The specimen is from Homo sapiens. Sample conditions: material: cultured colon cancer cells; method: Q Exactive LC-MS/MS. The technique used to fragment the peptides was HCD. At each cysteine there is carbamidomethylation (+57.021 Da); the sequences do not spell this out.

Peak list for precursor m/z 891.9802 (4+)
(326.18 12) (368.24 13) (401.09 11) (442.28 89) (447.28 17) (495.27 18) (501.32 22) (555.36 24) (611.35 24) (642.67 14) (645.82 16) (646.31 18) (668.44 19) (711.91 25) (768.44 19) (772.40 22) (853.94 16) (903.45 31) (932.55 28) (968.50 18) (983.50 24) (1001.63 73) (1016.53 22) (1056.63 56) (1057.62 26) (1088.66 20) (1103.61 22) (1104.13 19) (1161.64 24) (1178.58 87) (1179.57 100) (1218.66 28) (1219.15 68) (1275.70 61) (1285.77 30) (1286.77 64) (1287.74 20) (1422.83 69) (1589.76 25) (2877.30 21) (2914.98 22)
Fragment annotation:
442.28: y4
555.36: y5
668.44: y6
447.28: y8(2+)
1056.63: y9
1285.77: y11
1422.83: y12
711.91: y12(2+)
932.55: y16(2+)
1103.61: y20(2+)
1218.66: y22(2+)
772.40: b7
903.45: b8
1016.53: b9
1219.15: y22(2+) isotope
Proposed peptide: FKDGPLNMILDDGGDLTNLIHTKYPQLLPGIR, probability 0.90
Mods: none; Molecular formula: C161H258N42O47S; Monoisotopic mass: 3563.8810 Da; Mass error: +3.0 ppm; Matched intensity: 41%; Protein match: Adenosylhomocysteinase (AHCY, P23526); Position in protein: 120-151; Organism: Homo sapiens; Order taken from the database: F1-N7, G13-L16, T17-I20, T22-K23, P25-Q26, P29-R32